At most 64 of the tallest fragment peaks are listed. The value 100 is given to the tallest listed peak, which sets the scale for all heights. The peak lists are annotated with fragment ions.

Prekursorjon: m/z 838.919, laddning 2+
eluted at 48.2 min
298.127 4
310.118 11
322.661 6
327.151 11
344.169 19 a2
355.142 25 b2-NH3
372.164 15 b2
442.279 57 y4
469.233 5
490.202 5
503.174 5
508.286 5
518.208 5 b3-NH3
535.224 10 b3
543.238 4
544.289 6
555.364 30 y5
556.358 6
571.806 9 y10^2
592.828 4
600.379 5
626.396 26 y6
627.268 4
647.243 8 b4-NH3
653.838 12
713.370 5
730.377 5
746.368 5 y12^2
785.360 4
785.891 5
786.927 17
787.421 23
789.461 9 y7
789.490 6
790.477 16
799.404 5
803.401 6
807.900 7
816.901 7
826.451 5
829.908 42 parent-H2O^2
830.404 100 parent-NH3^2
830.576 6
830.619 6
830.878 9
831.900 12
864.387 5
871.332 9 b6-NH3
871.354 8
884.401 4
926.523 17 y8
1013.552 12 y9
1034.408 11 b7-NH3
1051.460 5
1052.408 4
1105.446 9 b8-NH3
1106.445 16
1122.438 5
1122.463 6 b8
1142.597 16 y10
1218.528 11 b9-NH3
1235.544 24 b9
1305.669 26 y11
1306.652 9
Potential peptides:
1) (+57.02)-QWYESHYALPLGR | 45%
Neutral mass: 1675.823 Da

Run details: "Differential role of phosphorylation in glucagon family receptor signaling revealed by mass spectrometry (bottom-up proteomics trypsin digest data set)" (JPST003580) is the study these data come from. The analysed material came from Homo sapiens. The study asks which C-terminal tail residues of glucagon-family class B1 GPCRs (GCGR, GIPR, GLP-1R) become phosphorylated after agonist stimulation. In this bottom-up dataset, HEK293-derived cells transiently expressing FLAG-tagged GCGR or GIPR were stimulated for 10 min with 1 µM native peptide agonist or DMSO vehicle. In a further GCGR experiment, cells were treated with a biotinylated agonist or antagonist and the receptor was enriched on streptavidin. Receptors were immunoprecipitated or enriched and digested with trypsin for phosphopeptide quantification. The sample: strain: FreeStyle 293-F; material: cells; treatment: vehicle (DMSO); time: 10 min. Proteolysis was carried out with trypsin.